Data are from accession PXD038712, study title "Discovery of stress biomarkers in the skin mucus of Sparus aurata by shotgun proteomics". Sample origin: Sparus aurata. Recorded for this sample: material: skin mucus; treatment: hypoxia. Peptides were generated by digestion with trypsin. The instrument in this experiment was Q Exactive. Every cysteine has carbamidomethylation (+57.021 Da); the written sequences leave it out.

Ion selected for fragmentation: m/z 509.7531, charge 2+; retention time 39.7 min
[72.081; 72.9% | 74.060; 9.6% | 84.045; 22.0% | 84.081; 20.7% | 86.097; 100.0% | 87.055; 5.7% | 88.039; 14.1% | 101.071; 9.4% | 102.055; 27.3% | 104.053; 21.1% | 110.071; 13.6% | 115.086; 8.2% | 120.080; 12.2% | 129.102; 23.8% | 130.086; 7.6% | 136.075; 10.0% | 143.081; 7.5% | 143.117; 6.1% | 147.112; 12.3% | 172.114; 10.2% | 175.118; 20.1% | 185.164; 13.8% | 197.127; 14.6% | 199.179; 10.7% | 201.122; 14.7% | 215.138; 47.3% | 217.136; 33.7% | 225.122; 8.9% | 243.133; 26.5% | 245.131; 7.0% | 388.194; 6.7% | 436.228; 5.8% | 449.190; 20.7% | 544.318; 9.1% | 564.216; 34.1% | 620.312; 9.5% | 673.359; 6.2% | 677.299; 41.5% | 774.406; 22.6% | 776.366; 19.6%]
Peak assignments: 175.12 is y1 +R; 449.19 is y3 +NC; 564.22 is y4 +D; 677.30 is y5 +L; 776.37 is y6 +V; 243.13 is b2 +EL; 436.23 is y7-H2O^2; 225.12 is b2-H2O; 102.06 is a1; 215.14 is a2; 72.08 is Imm-V; 84.05 is Imm-E-H2O; 86.10 is Imm-L/I; 87.06 is Imm-N; 88.04 is Imm-D
Interpretation: ELVLDNCR
Confidence: 0.99
Modifications: only the fixed ones
Molecular formula: C41H71N13O15S
Calculated mass: 1017.4913 Da
Error: +0.3 ppm
Intensity explained: 59%
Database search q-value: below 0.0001
Precursor neutral mass: 1017.492 Da